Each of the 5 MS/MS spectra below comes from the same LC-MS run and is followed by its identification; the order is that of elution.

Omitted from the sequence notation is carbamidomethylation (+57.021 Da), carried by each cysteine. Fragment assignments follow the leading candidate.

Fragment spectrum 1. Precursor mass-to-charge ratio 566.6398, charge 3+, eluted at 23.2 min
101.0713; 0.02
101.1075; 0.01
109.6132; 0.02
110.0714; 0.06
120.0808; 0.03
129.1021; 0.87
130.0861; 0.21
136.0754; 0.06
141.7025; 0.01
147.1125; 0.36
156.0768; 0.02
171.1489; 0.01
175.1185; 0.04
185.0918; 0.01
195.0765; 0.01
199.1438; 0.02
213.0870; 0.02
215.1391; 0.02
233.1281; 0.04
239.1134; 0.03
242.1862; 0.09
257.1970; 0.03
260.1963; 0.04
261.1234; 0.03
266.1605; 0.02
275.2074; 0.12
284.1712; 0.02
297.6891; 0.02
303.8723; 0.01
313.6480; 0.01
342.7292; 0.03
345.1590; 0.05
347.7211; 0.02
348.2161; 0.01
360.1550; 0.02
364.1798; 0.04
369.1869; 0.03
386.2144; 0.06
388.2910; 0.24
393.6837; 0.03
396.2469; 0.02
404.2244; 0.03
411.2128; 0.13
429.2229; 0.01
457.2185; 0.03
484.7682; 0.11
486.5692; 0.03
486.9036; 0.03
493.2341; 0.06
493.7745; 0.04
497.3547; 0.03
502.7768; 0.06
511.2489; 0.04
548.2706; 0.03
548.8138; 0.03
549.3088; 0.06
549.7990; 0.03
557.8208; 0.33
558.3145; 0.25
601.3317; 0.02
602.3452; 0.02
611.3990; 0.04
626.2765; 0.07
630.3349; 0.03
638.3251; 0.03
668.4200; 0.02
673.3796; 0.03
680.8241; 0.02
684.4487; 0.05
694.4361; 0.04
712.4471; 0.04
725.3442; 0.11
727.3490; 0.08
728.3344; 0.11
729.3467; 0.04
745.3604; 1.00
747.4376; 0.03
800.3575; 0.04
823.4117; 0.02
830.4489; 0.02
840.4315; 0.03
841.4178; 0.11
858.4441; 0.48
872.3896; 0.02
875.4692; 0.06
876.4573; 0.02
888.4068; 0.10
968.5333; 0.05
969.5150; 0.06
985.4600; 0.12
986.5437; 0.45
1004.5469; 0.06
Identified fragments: {"147.1125": "y1", "511.2489": "y4", "626.2765": "y5", "725.3442": "y6", "888.4068": "y7", "985.4600": "y8", "493.2341": "y8++", "497.3547": "b4", "611.3990": "b5", "712.4471": "b6", "129.1021": "y1-H2O", "130.0861": "y1-NH3", "297.6891": "b5-NH3++", "694.4361": "b6-H2O", "347.7211": "b6-H2O++", "348.2161": "b6-NH3++", "396.2469": "b7-H2O++", "101.1075": "a1", "684.4487": "a6", "136.0754": "imm Y"}
Proposed peptides:
* KRLVNTPYVDNSYK as its M+1 isotope [almost certain]
Elemental formula: C76H121N21O23; Bonds covered: 8 of 13; Source protein: Serine beta-lactamase-like protein LACTB, mitochondrial (LACTB, P83111); Residues the ladder does not order: K1-V4, N11-Y13

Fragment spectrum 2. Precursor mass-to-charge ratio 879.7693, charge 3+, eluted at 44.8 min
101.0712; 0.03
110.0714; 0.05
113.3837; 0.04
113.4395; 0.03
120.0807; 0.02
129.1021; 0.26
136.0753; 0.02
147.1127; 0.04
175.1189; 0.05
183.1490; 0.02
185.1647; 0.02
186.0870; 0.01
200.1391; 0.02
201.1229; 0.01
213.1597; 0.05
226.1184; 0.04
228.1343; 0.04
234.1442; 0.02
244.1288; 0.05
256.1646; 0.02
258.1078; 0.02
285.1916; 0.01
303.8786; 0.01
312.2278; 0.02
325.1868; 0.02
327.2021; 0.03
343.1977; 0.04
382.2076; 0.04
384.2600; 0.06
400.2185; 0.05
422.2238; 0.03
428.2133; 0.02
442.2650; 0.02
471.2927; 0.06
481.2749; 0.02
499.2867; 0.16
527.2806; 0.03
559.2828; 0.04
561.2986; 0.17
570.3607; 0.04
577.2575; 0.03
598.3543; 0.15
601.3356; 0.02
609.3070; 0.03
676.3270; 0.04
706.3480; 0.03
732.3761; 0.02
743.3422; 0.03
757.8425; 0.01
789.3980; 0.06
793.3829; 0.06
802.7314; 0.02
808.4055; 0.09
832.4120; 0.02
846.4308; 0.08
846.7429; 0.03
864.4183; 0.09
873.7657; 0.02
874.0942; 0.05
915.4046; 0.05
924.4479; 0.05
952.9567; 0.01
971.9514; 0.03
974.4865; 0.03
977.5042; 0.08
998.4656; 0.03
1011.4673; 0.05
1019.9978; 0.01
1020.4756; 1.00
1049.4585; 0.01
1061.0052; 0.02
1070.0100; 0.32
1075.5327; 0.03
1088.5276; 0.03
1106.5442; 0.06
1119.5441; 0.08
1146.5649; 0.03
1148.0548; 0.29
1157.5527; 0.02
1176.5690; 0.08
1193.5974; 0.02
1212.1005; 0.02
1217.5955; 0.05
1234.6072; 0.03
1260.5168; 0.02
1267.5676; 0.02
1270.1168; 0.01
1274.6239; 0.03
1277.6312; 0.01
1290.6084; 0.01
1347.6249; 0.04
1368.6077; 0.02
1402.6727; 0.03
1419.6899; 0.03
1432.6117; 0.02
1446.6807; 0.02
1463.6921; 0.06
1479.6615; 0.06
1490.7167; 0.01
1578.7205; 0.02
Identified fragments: {"147.1127": "y1", "234.1442": "y2", "422.2238": "y4", "559.2828": "y5", "706.3480": "y6", "793.3829": "y7", "864.4183": "y8", "977.5042": "y9", "1106.5442": "y10", "1234.6072": "y11", "1419.6899": "y13", "1490.7167": "y14", "924.4479": "y17++", "952.9567": "y18++", "601.3356": "b5", "732.3761": "b6", "789.3980": "b7", "1146.5649": "b10", "1217.5955": "b11", "609.3070": "b11++", "1274.6239": "b12", "1402.6727": "b13", "129.1021": "y1-H2O", "1088.5276": "y10-H2O", "228.1343": "b4-NH3++", "101.0712": "imm Q", "110.0714": "imm H", "120.0807": "imm F", "136.0753": "imm Y"}
Proposed peptides:
* KVLMEMGPPYAGQQELASFHSTSK as its M+1 isotope [almost certain]
Elemental formula: C116H182N30O36S2; Bonds covered: 16 of 23; Source protein: Alanine aminotransferase 1 (GPT, P24298); Residues the ladder does not order: K1-E5, P8-Y10, S21-T22

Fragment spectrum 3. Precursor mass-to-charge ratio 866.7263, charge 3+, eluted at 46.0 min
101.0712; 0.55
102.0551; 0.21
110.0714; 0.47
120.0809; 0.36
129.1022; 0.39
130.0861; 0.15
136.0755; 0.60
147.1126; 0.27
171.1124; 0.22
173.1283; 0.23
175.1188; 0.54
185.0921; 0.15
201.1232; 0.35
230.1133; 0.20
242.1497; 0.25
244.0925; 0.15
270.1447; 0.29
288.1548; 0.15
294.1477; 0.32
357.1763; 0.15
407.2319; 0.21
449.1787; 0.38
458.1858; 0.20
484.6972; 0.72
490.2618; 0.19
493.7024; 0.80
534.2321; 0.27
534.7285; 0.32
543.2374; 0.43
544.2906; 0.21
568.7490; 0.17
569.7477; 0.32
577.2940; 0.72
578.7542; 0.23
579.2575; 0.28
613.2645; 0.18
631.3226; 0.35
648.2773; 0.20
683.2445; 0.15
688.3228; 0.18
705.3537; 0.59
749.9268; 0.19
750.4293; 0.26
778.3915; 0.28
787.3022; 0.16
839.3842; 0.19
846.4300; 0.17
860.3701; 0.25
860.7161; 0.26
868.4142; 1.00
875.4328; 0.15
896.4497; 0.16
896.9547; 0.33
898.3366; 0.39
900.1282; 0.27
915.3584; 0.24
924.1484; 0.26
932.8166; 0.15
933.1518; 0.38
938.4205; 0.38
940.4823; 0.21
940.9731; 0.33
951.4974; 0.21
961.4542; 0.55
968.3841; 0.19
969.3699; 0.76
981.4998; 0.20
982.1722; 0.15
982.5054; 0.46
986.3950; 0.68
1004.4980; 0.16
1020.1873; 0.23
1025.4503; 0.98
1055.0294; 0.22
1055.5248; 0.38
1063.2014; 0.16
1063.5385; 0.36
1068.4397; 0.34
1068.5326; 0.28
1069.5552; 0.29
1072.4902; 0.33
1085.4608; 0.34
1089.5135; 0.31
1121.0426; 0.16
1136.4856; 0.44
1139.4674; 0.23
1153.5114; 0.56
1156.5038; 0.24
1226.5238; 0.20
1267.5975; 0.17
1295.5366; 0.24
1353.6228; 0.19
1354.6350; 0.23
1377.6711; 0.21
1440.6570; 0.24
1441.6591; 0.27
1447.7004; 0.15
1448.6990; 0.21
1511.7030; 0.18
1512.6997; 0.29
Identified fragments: {"147.1126": "y1", "294.1477": "y2", "407.2319": "y3", "544.2906": "y4", "631.3226": "y5", "778.3915": "y6", "938.4205": "y7", "1025.4503": "y8", "1153.5114": "y9", "1353.6228": "y11", "1440.6570": "y12", "1511.7030": "y13", "230.1133": "b2", "787.3022": "b7", "915.3584": "b8", "458.1858": "b8++", "986.3950": "b9", "493.7024": "b9++", "1085.4608": "b10", "543.2374": "b10++", "1156.5038": "b11", "578.7542": "b11++", "129.1022": "y1-H2O", "130.0861": "y1-NH3", "961.4542": "y8-CH4SO", "1089.5135": "y9-CH4SO", "1136.4856": "y9-NH3", "568.7490": "y9-NH3++", "1447.7004": "y13-CH4SO", "683.2445": "b6-NH3", "898.3366": "b8-NH3", "449.1787": "b8-H2O++", "968.3841": "b9-H2O", "969.3699": "b9-NH3", "484.6972": "b9-H2O++", "1068.4397": "b10-NH3", "534.2321": "b10-H2O++", "534.7285": "b10-NH3++", "1139.4674": "b11-NH3", "569.7477": "b11-H2O++", "613.2645": "b12-H2O++", "101.0712": "a1", "171.1124": "internal AV", "173.1283": "internal SL-CO", "201.1232": "internal SL", "242.1497": "internal LQ", "270.1447": "internal SSL-H2O", "288.1548": "internal SSL", "110.0714": "imm H", "120.0809": "imm F", "579.2575": "b11++ iso1", "1354.6350": "y11 iso1", "1441.6591": "y12 iso1", "1448.6990": "y13-CH4SO iso1", "1512.6997": "y13 iso1"}
Proposed peptides:
* QTMSHDSQAVASSLQSCFSHLM[Oxidation]K as its M+2 isotope [almost certain]
Elemental formula: C106H170N32O38S3; Bonds covered: 16 of 22; Source protein: Mannose-6-phosphate isomerase (MPI, P34949); Residues the ladder does not order: Q1-T2, M3-S7, S13-L14

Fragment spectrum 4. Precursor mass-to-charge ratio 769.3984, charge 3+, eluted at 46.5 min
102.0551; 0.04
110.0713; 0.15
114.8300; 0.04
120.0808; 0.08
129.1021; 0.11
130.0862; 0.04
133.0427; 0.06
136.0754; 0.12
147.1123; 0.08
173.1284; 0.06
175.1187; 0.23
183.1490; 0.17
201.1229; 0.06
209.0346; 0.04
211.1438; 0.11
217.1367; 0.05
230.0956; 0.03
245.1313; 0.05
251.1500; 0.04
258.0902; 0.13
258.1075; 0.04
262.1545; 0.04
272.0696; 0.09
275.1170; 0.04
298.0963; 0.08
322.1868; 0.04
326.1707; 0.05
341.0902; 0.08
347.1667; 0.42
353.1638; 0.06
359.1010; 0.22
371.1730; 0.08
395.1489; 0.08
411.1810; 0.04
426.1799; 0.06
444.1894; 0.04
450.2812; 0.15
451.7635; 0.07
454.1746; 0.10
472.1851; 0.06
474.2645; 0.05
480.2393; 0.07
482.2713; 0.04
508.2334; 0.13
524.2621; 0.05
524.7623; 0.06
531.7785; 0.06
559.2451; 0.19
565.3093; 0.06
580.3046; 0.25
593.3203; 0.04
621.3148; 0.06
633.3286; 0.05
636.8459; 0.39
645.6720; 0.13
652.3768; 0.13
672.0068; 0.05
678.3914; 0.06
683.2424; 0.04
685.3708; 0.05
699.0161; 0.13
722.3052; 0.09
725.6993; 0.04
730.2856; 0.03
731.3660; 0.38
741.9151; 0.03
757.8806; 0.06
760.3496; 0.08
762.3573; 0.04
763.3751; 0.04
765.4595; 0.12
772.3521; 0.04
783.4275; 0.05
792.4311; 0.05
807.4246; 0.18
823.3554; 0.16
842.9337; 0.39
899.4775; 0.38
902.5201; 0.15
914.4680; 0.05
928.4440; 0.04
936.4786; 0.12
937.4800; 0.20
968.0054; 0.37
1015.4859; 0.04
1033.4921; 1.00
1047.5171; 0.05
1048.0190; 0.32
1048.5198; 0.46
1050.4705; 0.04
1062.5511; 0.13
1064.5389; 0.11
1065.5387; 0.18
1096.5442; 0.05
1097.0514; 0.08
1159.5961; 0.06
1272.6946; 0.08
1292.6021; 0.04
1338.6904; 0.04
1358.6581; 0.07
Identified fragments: {"175.1187": "y1", "347.1667": "y3", "559.2451": "y5", "722.3052": "y6", "823.3554": "y7", "1033.4921": "y9", "1358.6581": "y12", "757.8806": "y13++", "842.9337": "y15++", "899.4775": "y16++", "968.0054": "y17++", "645.6720": "y17+++", "1048.0190": "y18++", "699.0161": "y18+++", "1096.5442": "y19++", "731.3660": "y19+++", "211.1438": "b2", "371.1730": "b3", "508.2334": "b4", "621.3148": "b5", "474.2645": "b8++", "1272.6946": "b11", "636.8459": "b11++", "685.3708": "b12++", "741.9151": "b13++", "792.4311": "b14++", "1015.4859": "y9-H2O", "353.1638": "b3-H2O", "783.4275": "b14-H2O++", "183.1490": "a2", "480.2393": "a4", "593.3203": "a5", "230.0956": "internal PC-CO", "251.1500": "internal HL", "258.0902": "internal PC", "298.0963": "internal CH", "322.1868": "internal HLA", "326.1707": "internal PLD", "395.1489": "internal PCH", "411.1810": "internal CHL", "482.2713": "internal RPLD", "110.0713": "imm H", "133.0427": "imm C(cam)", "136.0754": "imm Y", "1048.5198": "y18++ iso1", "1097.0514": "y19++ iso1"}
Proposed peptides:
* LPCHLAVRPLDPLTYPDGDR as its M+1 isotope [highly likely]
Elemental formula: C102H161N29O30S; Bonds covered: 14 of 19; Source protein: Protein FAM185A (FAM185A, Q8N0U4); Residues the ladder does not order: A6-V7, P9-D11, P16-D17, G18-D19

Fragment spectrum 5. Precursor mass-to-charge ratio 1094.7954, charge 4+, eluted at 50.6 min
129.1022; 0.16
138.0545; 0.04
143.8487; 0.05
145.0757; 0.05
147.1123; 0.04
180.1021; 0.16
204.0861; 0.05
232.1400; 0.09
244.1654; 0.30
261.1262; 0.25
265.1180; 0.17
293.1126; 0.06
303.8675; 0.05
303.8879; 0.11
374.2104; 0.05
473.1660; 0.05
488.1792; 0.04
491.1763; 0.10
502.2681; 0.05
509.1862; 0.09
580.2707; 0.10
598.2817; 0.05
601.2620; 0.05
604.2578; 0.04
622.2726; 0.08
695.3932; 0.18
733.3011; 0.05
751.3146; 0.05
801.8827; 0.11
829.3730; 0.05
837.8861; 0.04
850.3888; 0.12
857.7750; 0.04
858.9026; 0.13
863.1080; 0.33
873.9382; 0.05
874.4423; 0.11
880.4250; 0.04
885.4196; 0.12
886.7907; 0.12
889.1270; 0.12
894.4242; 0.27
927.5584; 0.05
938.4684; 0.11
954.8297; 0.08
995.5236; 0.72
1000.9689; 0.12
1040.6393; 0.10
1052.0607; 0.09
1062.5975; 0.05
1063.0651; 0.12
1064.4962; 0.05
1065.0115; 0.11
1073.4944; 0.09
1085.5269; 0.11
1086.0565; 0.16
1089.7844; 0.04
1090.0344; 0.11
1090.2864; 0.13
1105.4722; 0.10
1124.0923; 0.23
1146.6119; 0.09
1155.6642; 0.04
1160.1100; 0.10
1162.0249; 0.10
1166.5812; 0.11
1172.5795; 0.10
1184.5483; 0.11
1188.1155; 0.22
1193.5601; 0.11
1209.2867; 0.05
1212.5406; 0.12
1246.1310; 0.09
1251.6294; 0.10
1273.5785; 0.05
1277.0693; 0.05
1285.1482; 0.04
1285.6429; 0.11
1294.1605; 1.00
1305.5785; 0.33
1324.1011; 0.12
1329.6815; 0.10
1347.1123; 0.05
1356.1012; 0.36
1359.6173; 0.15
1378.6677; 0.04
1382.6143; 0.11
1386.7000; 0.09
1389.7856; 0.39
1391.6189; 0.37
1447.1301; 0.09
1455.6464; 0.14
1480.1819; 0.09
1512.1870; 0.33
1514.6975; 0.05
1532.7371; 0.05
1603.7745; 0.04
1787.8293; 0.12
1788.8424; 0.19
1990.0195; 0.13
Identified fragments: {"147.1123": "y1", "244.1654": "y2", "927.5584": "y8", "1040.6393": "y9", "1155.6642": "y10", "1389.7856": "y12", "695.3932": "y12++", "1990.0195": "y17", "995.5236": "y17++", "1052.0607": "y18++", "1124.0923": "y20++", "1188.1155": "y22++", "1294.1605": "y24++", "863.1080": "y24+++", "1329.6815": "y25++", "886.7907": "y25+++", "1386.7000": "y26++", "1251.6294": "y35+++", "293.1126": "b2", "509.1862": "b4", "622.2726": "b5", "751.3146": "b6", "850.3888": "b7", "801.8827": "b14++", "858.9026": "b15++", "1787.8293": "b16", "894.4242": "b16++", "1064.4962": "b20++", "129.1022": "y1-H2O", "938.4684": "y16-NH3++", "1285.1482": "y24-H2O++", "1285.6429": "y24-NH3++", "491.1763": "b4-H2O", "604.2578": "b5-H2O", "733.3011": "b6-H2O", "1184.5483": "b10-H2O", "1514.6975": "b13-NH3", "885.4196": "b16-H2O++", "265.1180": "a2", "1089.7844": "precursor-H2O++++", "1090.0344": "precursor-NH3++++", "488.1792": "internal PCTE", "601.2620": "internal PCTEL", "1090.2864": "precursor-NH3++++ iso1", "1788.8424": "b16 iso1"}
Proposed peptides:
* EYTDLEVSHKSEIANAPDGAGSLPCTELPHDLSLKNIQPK as its M+2 isotope [highly likely]
Elemental formula: C189H301N51O66S; Bonds covered: 18 of 39; Source protein: Reticulon-4 (RTN4, Q9NQC3); Residues the ladder does not order: E1-Y2, T3-D4, S8-A14, P17-D18, G19-A20, G21-S22, P24-L28, P29-H30, S33-Q38

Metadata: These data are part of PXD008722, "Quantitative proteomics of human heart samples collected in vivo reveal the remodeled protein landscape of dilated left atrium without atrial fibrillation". Sample species: Homo sapiens. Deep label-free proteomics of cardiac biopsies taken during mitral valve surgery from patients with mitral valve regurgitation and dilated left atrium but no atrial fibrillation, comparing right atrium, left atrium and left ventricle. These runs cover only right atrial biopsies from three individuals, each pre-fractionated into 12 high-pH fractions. Recorded for this sample: material: right atrium biopsy; clinical group: mitral valve regurgitation; fraction: 4. Digest: trypsin. Instrument and fragmentation method: Q Exactive, HCD.